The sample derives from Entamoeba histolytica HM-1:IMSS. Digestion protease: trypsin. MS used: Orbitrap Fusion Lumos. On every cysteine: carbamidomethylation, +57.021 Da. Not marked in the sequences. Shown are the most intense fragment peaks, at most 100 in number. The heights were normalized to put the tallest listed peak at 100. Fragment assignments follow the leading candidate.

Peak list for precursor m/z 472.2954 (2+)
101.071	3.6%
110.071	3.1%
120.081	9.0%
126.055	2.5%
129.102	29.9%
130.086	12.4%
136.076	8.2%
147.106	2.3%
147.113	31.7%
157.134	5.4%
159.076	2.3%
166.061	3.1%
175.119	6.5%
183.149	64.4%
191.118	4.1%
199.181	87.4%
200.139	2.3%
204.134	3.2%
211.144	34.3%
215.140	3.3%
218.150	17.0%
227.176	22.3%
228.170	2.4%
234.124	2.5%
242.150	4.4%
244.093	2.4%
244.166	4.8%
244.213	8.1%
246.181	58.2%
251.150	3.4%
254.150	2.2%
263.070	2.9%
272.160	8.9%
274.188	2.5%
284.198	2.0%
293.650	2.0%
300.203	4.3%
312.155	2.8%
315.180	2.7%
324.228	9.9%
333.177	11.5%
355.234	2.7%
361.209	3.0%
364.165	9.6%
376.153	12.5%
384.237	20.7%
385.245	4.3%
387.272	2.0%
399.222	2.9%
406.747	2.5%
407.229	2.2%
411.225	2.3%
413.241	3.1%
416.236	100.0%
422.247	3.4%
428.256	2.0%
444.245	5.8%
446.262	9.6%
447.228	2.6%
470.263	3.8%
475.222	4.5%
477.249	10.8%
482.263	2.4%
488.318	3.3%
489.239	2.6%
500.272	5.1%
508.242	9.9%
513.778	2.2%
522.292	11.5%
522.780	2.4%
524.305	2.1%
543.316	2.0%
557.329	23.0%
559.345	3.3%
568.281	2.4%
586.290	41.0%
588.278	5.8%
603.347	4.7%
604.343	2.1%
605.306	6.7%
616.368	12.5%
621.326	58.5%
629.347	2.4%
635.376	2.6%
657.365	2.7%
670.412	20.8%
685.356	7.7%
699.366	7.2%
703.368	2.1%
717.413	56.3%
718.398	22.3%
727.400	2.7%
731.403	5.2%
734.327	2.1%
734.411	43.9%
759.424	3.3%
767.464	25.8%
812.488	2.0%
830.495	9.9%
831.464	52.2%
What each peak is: 147.113 = y1, 218.150 = y2, 333.177 = y3, 446.262 = y4, 559.345 = y5, 616.368 = y6, 717.413 = y7, 830.495 = y8, 227.176 = b2, 385.245 = b4, 129.102 = y1-H2O, 130.086 = y1-NH3, 200.139 = y2-H2O, 812.488 = y8-H2O, 406.747 = y8-H2O++, 199.181 = a2, 254.150 = int ITG-H2O, 272.160 = int ITG, 284.198 = int GLL, 399.222 = int GLLD, 413.241 = int LLDA
Assignment: IITGLLDAK, confident
Modified residues: none | Formula: C43H78N10O13 | Precursor error: +1.3 ppm | Matched intensity: 28% | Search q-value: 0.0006
Probable co-eluting peptide: IPILM[Oxidation]DVK [z=2] - 211.144 = b2, 246.181 = y2, 324.228 = b3, 361.209 = y3, 508.242 = y4, 621.326 = y5, 734.411 = y6, 831.464 = y7